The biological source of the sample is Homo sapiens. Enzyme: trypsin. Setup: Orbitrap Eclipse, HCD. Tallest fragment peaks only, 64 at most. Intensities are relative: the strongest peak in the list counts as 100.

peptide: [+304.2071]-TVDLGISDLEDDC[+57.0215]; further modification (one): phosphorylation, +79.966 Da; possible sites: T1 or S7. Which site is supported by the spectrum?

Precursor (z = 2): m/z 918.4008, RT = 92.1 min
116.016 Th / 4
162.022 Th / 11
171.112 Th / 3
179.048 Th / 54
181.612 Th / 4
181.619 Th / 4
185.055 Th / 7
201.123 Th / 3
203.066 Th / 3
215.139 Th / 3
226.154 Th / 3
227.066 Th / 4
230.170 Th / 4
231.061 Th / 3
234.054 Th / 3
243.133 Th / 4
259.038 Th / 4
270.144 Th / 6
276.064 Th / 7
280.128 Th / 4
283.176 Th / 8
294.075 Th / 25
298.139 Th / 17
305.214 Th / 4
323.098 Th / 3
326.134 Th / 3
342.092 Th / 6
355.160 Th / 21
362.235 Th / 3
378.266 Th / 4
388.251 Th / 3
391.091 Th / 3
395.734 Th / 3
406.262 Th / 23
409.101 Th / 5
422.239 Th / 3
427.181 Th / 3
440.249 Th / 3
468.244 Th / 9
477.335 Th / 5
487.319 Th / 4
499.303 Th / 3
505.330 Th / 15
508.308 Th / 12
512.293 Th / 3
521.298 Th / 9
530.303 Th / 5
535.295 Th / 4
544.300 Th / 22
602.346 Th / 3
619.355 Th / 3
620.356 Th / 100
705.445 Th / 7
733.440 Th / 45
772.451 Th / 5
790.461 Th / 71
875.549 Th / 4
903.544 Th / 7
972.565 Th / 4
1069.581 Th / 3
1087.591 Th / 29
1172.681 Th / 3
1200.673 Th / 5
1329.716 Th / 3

Checked against b3 at 620.356, b4 at 733.440 and b5 at 790.461: S7 fits, no fit for T1. S7 is the site: [+304.2071]-TVDLGIS[+79.9663]DLEDDC[+57.0215].

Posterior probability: 99%
Peak assignments:
mz,ion
620.356,b3
790.461,b5
179.048,y1
733.440,b4
1087.591,b8-H3PO4
294.075,y2
406.262,b1
505.330,b2
705.445,a4
903.544,b6
276.064,y2-H2O
1200.673,b9-H3PO4
772.451,b5-H2O
409.101,y3
477.335,a2
305.214,tag ion
487.319,b2-H2O
875.549,a6
243.133,LE internal
972.565,b7-H3PO4
378.266,a1
1329.716,b10-H3PO4
231.061,DD internal
391.091,y3-H2O
602.346,b3-H2O
171.112,LG internal
215.139,LE-CO internal
203.066,DD-CO internal